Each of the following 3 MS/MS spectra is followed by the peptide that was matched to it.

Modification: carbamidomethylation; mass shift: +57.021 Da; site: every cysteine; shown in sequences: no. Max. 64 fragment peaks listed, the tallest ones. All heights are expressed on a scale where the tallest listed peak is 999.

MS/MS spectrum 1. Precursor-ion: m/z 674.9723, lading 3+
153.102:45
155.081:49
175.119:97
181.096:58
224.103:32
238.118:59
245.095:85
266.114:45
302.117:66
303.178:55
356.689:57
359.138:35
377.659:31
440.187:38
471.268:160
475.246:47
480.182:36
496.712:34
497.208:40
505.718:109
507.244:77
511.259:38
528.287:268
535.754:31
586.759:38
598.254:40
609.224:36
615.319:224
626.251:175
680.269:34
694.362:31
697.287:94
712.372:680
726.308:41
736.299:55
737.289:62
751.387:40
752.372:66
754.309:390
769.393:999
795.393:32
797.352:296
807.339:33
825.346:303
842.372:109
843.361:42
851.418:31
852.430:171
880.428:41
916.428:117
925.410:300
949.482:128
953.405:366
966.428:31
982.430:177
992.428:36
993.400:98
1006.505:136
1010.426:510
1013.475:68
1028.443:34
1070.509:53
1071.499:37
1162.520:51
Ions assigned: 769.393 = y9, 712.372 = y8, 1010.426 = b11, 754.309 = b8, 953.405 = b10, 825.346 = b9, 925.410 = a10, 797.352 = a9, 528.287 = y6, 615.319 = y7, 982.430 = a11, 626.251 = b6, 852.430 = y10-CH4SO, 471.268 = y5, 1006.505 = y12-CH4SO, 949.482 = y11-CH4SO, 916.428 = y10, 505.718 = b11²⁺, 993.400 = b11-NH3, 175.119 = y1, 697.287 = b7, 245.095 = int(PM[+15.9949]), 507.244 = y11²⁺, 1013.475 = y11, 302.117 = int(GPM[+15.9949]), 752.372 = y9-NH3, 737.289 = b8-NH3, 356.689 = y8²⁺, 736.299 = b8-H2O, 303.178 = y3, 1070.509 = y12, 155.081 = int(GP), 475.246 = y11-CH4SO²⁺, 497.208 = b5, 751.387 = y9-H2O, 598.254 = a6, 440.187 = b4, 511.259 = y6-NH3, 609.224 = b6-NH3, 480.182 = b5-NH3, 359.138 = int(GPM[+15.9949]G), 496.712 = b11-H2O²⁺, 807.339 = b9-H2O, 377.659 = b8²⁺, 694.362 = y8-H2O, 535.754 = y12²⁺
Putative peptide: [-17.0265]-QGDRGEAGAQGPM[+15.9949]GPSGPAGAR (confident)
Matched intensity: 90%; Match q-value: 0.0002; Precursor neutral mass: 2021.895 Da; Order taken from the database: Q1-R4, P18-A19, G20-A21

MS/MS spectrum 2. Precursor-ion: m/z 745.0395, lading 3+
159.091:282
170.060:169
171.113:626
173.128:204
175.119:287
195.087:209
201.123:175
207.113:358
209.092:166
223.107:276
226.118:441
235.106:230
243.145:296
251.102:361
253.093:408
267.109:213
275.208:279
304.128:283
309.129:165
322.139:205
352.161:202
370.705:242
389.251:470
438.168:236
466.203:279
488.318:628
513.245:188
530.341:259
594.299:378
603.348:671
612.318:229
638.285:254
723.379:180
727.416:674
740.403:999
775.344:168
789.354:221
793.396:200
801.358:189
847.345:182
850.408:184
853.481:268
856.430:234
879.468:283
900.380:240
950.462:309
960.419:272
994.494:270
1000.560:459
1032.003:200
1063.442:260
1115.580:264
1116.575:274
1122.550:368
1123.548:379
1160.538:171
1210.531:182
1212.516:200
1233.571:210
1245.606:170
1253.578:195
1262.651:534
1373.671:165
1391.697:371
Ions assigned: 740.403 = y6, 603.348 = y5, 488.318 = y4, 171.113 = b2, 1262.651 = y10, 389.251 = y3, 1000.560 = y8, 1391.697 = y11, 950.462 = y16²⁺, 304.128 = int(AYS-H2O), 275.208 = y2, 466.203 = int(HDVN), 1116.575 = y9+i, 853.481 = y7, 1115.580 = y9, 370.705 = y6²⁺, 1233.571 = b11, 322.139 = int(AYS), 352.161 = int(HDV), 1032.003 = y17²⁺, 793.396 = y13²⁺, 513.245 = int(DFIH), 850.408 = y14²⁺, 723.379 = y6-NH3, 1245.606 = y10-NH3, 1373.671 = y11-H2O, 309.129 = int(NGH)
Putative peptide: VAYSLNGHEFDFIHDVNKK (confident)
Matched intensity: 48%; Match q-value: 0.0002; Precursor neutral mass: 2232.097 Da; Order taken from the database: V1-A2, S4-L5, G7-H8

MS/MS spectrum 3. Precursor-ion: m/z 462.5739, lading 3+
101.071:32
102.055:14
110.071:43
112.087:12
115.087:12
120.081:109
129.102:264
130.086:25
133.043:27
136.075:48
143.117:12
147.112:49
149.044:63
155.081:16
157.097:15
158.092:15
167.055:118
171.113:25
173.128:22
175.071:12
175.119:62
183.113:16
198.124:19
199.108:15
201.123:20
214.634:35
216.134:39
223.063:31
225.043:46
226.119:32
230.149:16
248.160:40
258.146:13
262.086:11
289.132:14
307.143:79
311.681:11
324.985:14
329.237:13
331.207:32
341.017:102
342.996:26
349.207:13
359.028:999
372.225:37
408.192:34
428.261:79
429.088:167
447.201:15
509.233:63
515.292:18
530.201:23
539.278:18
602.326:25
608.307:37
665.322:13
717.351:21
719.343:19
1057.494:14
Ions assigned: 129.102 = y1-H2O, 120.081 = imm(F), 307.143 = y2, 509.233 = y4, 147.112 = y1, 608.307 = y5, 408.192 = y3, 101.071 = imm(Q), 133.043 = imm(C(cam)), 130.086 = y1-NH3, 173.128 = a2, 201.123 = b2, 719.343 = y6-NH3, 183.113 = b2-H2O, 1057.494 = y9, 289.132 = y2-H2O
Putative peptide: ISKSSFQVTTCK (confident)
Matched intensity: 26%; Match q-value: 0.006; Precursor neutral mass: 1384.700 Da; Order taken from the database: I1-S2, S4-Q7

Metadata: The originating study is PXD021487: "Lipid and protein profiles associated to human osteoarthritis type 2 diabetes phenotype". Sample from Homo sapiens. Human articular cartilage from osteoarthritis patients with or without type 2 diabetes was profiled to find protein (and lipid) differences linked to the metabolic osteoarthritis/diabetes phenotype. The proteomic part uses label-free shotgun LC-MS/MS of cartilage digests. Conditions of this sample: material: cartilage tissue; clinical group: osteoarthritis; extract: tryptic peptide digest. enzyme=trypsin. Precursors were fragmented using HCD; instrument: Q Exactive.